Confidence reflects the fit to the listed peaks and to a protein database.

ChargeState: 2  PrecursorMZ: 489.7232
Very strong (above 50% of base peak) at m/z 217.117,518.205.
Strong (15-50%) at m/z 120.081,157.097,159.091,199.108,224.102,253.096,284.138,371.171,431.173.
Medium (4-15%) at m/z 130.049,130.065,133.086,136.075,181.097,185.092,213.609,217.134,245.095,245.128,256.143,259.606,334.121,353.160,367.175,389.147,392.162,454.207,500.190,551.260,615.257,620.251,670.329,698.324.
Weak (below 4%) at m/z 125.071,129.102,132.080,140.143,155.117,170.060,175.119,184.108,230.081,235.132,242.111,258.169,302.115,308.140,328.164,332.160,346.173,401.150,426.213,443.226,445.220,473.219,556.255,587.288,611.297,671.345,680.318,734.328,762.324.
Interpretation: SPWM(ox)PFPT
Probability correct: 98%
Other contenders: n/a
Elemental formula: C47H63N9O12S | Calculated monoisotopic mass: 977.4317 Da | Share of listed intensity explained: 76% | Bonds covered: 5 of 7 | Neutral mass: 977.432 Da | Peptide ends: one end was not made by the enzyme | Residues the ladder does not order: S1-P2, P7-T8
Interpreted peaks:
217.117,y(2)+
518.205,b(4)+
120.081,immonium F
371.171,b(3)+
159.091,immonium W
431.173,internal-PWM(ox)
284.138,internal-PW
157.097,a(2)+
199.108,y(2)-H2O+
454.207,b(4)-CH4SO+
217.134,internal-PF-CO
185.092,b(2)+
334.121,internal-WM(ox)
353.160,b(3)-H2O+
245.095,internal-M(ox)P
698.324,b(6)-CH4SO+
256.143,internal-PW-CO
551.260,b(5)-CH4SO+
615.257,b(5)+
392.162,internal-M(ox)PF
245.128,internal-PF
500.190,b(4)-H2O+
443.226,y(4)-H2O+
762.324,b(6)+
346.173,y(3)-H2O+
734.328,a(6)+

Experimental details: Sampled organism(s): Arabidopsis thaliana. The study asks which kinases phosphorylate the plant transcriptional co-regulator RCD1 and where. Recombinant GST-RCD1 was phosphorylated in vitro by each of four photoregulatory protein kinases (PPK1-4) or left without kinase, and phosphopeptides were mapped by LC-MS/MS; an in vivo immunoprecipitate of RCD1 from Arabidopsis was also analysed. Digestion enzyme: trypsin. Acquired on Q Exactive HF with HCD.